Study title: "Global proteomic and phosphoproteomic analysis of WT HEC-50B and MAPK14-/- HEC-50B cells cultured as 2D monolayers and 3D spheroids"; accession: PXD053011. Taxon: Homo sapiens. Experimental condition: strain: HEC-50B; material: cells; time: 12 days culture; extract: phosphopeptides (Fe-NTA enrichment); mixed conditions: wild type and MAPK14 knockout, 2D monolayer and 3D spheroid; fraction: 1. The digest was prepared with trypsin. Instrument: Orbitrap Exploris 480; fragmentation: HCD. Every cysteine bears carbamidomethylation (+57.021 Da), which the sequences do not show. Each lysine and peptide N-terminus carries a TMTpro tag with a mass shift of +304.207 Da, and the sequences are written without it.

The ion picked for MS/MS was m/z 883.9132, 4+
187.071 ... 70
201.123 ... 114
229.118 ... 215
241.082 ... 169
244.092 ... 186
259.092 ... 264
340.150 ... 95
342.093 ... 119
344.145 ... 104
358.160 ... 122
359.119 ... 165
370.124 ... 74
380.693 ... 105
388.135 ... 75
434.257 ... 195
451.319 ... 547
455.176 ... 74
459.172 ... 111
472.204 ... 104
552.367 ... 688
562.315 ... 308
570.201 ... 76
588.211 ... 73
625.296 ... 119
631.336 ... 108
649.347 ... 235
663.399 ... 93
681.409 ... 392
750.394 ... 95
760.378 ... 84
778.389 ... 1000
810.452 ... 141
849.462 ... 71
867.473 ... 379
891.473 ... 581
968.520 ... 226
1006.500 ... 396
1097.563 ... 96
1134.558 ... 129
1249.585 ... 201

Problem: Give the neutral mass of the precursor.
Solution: 3531.624 Da. Working: subtract the proton mass 1.00728 from the m/z, then multiply by 4.

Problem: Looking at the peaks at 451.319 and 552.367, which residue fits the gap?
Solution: Here the gap is 101.048, a match for threonine (T) with its residue mass of 101.048.

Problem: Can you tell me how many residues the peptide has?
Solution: Length: 25 residues.

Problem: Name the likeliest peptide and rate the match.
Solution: EQSELDQDLDDVEEVEEEETGEETK
Match confidence: confident, 99%

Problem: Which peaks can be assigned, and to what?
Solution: y1 (451.319) | y2 (552.367) | y3 (681.409) | y4 (810.452) | y5 (867.473) | y6 (968.520) | y7 (1097.563) | b1 (434.257) | b2 (562.315) | b3 (649.347) | b4 (778.389) | b5 (891.473) | b6 (1006.500) | b7 (1134.558) | b8 (1249.585) | y3-H2O (663.399) | y5-H2O (849.462) | b3-H2O (631.336) | b4-H2O (760.378) | a4 (750.394) | internal GE (187.071) | internal LD-CO (201.123) | internal LD (229.118) | internal EE-H2O (241.082) | internal DQ (244.092) | internal EE (259.092) | internal ELD-H2O (340.150) | internal DLD (344.145) | internal ELD (358.160) | internal DQD (359.119) | internal EEE-H2O (370.124) | internal EEE (388.135) | internal DLDD (459.172) | internal LDQD (472.204)